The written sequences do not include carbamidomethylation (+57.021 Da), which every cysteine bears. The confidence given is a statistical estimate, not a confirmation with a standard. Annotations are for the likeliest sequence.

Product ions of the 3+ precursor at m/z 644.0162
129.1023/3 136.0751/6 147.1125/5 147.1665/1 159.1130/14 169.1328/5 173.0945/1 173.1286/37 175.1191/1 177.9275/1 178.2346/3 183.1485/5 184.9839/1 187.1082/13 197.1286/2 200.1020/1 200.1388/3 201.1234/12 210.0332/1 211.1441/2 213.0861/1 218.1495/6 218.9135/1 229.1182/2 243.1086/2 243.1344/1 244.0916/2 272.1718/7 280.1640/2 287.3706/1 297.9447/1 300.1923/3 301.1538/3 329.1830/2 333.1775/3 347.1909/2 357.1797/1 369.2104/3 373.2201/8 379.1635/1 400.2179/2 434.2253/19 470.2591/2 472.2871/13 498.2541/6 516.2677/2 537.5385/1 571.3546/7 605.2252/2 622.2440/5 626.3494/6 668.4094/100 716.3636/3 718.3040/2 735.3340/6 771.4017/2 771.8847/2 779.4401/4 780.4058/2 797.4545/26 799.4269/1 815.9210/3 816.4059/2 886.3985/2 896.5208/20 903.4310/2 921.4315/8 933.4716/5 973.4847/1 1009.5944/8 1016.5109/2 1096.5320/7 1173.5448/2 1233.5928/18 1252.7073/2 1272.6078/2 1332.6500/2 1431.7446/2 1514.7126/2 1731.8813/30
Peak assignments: 668.41 y6, 173.13 internal IS-CO, 797.45 y7, 896.52 y8, 159.11 a2, 472.29 y4, 187.11 b2, 201.12 internal IS, 373.22 y3, 921.43 b8, 272.17 y2, 571.35 y5, 136.08 imm(Y), 169.13 internal PV-CO, 779.44 y7-H2O, 300.19 b3, 815.92 y14++, 369.21 b4-H2O, 197.13 internal PV, 244.09 internal NE, 243.11 internal QN, 1016.51 b9-H2O, 229.12 internal VE, 379.16 internal SYQ, 357.18 internal NEL, 243.13 internal EL, 175.12 y1
Leading candidate: SVISYQNELVEPVVTPR
Reliability: very high
Modified residues: none | Formula: C86H140N22O28 | Calculated mass: 1929.0207 Da | Error: +3.1 ppm | Share of listed intensity explained: 61% | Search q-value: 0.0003 | Stretches of unproven order: S1-V2, S4-E8

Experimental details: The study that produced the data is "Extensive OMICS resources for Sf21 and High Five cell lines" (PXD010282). The study covers Spodoptera frugiperda and Trichoplusia ni. Sample conditions: strain: High Five; material: cells; extract: tryptic peptides, high pH reversed-phase prefractionated; method: MaxQuant Andromeda peak list, HCD FTMS. The proteins had been digested by trypsin. Fragment peaks have been charge-reduced to 1+ wherever their charge could be determined.